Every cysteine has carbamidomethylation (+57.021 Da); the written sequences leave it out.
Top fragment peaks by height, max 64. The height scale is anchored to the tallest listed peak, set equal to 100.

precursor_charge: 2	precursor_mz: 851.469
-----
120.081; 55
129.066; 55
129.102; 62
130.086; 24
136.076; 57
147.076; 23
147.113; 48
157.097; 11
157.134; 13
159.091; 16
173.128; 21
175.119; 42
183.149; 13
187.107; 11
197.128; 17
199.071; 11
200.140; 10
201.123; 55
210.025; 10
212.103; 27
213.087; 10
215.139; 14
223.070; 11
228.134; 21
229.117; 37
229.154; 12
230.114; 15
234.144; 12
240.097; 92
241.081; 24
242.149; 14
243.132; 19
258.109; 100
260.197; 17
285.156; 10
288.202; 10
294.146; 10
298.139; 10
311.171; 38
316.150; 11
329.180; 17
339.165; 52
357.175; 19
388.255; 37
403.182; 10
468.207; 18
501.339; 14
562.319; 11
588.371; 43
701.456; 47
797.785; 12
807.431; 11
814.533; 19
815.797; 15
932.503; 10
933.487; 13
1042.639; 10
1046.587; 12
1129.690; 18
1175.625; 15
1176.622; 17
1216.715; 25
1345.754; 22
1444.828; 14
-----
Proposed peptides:
#1 EQVESSDLILSIGAIK (99%)
Mods: none | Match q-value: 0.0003 | Measured neutral mass: 1700.923 Da
Annotated peaks: 147.113 [y1], 260.197 [y2], 388.255 [y4], 501.339 [y5], 588.371 [y6], 701.456 [y7], 814.533 [y8], 1042.639 [y10], 1129.690 [y11], 1216.715 [y12], 1345.754 [y13], 1444.828 [y14], 258.109 [b2], 357.175 [b3], 129.102 [y1-H2O], 130.086 [y1-NH3], 240.097 [b2-H2O], 241.081 [b2-NH3], 339.165 [b3-H2O], 468.207 [b4-H2O], 230.114 [a2], 329.180 [a3], 129.066 [int(GA)], 173.128 [int(LS-CO)], 200.140 [int(QV-CO)], 201.123 [int(LS)], 228.134 [int(QV)], 229.117 [int(VE)], 242.149 [int(IGA)], 298.139 [int(VES-H2O)], 316.150 [int(VES)], 403.182 [int(VESS)]

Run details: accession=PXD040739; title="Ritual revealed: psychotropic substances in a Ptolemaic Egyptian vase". Peptides were produced with trypsin as the protease. Acquired on Q Exactive Plus with HCD.